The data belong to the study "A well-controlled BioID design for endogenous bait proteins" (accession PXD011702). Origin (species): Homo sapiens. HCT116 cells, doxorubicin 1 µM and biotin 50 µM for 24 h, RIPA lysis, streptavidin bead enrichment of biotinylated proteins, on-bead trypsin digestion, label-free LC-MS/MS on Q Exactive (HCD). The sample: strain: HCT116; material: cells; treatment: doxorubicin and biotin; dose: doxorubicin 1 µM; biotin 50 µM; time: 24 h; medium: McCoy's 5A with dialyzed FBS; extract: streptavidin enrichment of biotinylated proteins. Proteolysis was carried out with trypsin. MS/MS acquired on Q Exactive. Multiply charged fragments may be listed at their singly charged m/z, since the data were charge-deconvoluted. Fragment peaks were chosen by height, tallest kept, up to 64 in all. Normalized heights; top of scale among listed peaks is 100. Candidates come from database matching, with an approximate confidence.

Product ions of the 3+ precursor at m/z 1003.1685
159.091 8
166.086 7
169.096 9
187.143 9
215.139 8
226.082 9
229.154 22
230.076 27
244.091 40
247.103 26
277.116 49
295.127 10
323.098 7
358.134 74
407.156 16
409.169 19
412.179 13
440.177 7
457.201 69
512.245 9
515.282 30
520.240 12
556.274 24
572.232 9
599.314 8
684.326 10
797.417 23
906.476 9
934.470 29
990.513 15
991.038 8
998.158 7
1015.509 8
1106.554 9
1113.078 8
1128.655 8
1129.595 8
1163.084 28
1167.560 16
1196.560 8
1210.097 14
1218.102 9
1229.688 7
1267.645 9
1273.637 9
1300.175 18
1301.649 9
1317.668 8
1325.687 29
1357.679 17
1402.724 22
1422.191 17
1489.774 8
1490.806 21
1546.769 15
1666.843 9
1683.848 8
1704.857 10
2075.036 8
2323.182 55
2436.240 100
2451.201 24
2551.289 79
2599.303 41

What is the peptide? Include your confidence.
DNQVVQLHPSTVLDHKPEWVLYNEF, probability 99%

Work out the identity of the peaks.
mz,ion
166.086,y1
295.127,y2
409.169,y3
572.232,y4
1196.560,y9
2551.289,y21
1325.687,y22^2
230.076,b2
358.134,b3
457.201,b4
556.274,b5
684.326,b6
797.417,b7
934.470,b8
1546.769,b14
1683.848,b15
906.476,b16^2
2323.182,b20
2436.240,b21
2599.303,b22
1300.175,b22^2
277.116,y2-18
1218.102,y20-17^2
1267.645,y21-17^2
440.177,b4-17
1301.649,b12-17
1666.843,b15-17
226.082,internal-NE-18
244.091,internal-NE
407.156,internal-YNE
512.245,internal-PEWV
520.240,internal-LYNE
159.091,imm. W

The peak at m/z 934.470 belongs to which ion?
m/z 934.470 = b8; the first 8 residues (DNQVVQLH), charge 1+.

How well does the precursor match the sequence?
-1.3 ppm, based on a calculated m/z of 1003.1698.

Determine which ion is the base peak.
The peak at m/z 2436.240 is the ion b21, which here means the first 21 residues (DNQVVQLHPSTVLDHKPEWVL), charge 1+.

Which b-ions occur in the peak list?
b2, b3, b4, b5, b6, b7, b8, b14, b15, b16, b20, b21 and b22.